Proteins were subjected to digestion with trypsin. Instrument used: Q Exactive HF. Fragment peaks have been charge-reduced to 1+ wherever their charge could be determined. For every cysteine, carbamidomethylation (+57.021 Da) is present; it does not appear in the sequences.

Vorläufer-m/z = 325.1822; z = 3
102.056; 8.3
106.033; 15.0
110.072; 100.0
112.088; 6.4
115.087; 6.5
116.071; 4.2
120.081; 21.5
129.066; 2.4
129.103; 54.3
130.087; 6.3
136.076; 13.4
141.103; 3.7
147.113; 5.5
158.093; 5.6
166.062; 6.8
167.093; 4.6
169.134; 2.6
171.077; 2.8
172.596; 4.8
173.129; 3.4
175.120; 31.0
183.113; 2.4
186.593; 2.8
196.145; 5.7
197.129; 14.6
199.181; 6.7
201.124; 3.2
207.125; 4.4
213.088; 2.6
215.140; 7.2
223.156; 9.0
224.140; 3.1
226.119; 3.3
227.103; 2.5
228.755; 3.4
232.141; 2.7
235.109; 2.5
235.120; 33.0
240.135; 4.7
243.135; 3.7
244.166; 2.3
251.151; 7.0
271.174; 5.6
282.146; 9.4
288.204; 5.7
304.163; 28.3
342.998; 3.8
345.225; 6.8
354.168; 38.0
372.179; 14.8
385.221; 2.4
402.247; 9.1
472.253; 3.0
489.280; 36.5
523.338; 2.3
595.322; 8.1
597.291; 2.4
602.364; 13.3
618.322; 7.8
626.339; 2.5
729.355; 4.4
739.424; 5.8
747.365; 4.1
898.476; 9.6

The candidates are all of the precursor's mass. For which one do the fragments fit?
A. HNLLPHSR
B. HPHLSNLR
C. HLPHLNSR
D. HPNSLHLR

The answer is B, HPHLSNLR. b and y ions matched to peaks: 1 for A, 10 for B, 5 for C and 4 for D.

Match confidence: 0.99
Interpreted peaks:
ion	m/z
immonium H	110.072
immonium R-NH3	112.088
y1-NH3+	158.093
internal LS-CO	173.129
y1+	175.120
internal LS-H2O	183.113
b3++	186.593
internal LS	201.124
a2+	207.125
internal HL-CO	223.156
b2+	235.120
b4++	243.135
internal HL	251.151
y2-NH3+	271.174
y2+	288.204
b3-H2O+	354.168
b3+	372.179
y3-NH3+	385.221
y3+	402.247
y4-NH3+	472.253
y4+	489.280
y5+	602.364
y6+	739.424